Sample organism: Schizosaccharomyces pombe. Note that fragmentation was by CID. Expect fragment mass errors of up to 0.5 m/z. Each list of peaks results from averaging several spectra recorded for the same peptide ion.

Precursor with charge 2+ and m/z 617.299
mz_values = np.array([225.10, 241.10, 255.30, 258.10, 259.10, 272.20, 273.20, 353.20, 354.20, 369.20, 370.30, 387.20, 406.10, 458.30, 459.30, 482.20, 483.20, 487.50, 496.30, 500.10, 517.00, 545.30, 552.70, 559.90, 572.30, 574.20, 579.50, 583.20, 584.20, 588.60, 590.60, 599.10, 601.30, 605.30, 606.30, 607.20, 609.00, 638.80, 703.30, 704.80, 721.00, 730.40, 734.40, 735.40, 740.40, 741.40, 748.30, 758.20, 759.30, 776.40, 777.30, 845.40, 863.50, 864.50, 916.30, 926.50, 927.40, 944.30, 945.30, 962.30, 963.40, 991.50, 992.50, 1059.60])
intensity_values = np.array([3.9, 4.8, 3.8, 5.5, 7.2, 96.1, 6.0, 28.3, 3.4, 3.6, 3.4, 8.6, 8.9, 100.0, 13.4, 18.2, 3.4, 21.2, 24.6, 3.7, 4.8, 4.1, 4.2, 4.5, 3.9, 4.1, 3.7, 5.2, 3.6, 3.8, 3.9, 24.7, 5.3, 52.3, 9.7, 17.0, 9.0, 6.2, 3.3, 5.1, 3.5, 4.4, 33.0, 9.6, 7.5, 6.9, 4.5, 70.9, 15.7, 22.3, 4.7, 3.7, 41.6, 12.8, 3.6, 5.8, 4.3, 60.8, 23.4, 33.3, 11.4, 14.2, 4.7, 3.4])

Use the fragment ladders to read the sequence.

Taking the precursor at m/z 617.299 with its charge of 2+, we get a neutral mass of 1232.583 Da.

The y-ion series, read from the C-terminus, with a start of 19.018 (water plus a proton):
y2 272.20: +253.18 = perhaps P + R (order unknown)
y3 458.30: +186.10 = W
y4 605.30: +147.00 = F
y5 734.40: +129.10 = E
y6 863.50: +129.10 = E
y7 991.50: +128.00 = K/Q
Difference between MH+ and the last y ion: 242.09 = perhaps E + L/I, or K/Q + N (order unknown)

The b ladder begins at 1.007 (a proton) and is read from the N-terminus:
b? 776.40: +775.39 = a gap that this step does not resolve
b? 1059.60: +283.20 = perhaps P + W (order unknown)
Step from the final b ion to the whole peptide (MH+ - H2O): 155.98 = R

Joining the ladders at b 1059.60 and y 272.20: 97.20 = P

Putting the steps together: [242.09](K/Q)EEFWPR. This is not a full sequence.

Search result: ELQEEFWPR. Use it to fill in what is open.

Gap 242.09 -> EL (242.127)
The whole peptide comes to 1232.583 Da, against 1232.583 measured.

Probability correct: 0.99
Labelled peaks: 225.10 -> b2-H2O+ | 272.20 -> y2+ | 353.20 -> b3-H2O+ | 458.30 -> y3+ | 459.30 -> y3+ iso1 | 482.20 -> b4-H2O+ | 487.50 -> y7-H2O++ | 496.30 -> y7++ | 601.30 -> a5+ | 605.30 -> y4+ | 606.30 -> y4+ iso1 | 734.40 -> y5+ | 735.40 -> y5+ iso1 | 776.40 -> b6+ | 777.30 -> b6+ iso1 | 845.40 -> y6-H2O+ | 863.50 -> y6+ | 864.50 -> y6+ iso1 | 991.50 -> y7+ | 992.50 -> y7+ iso1 | 1059.60 -> b8+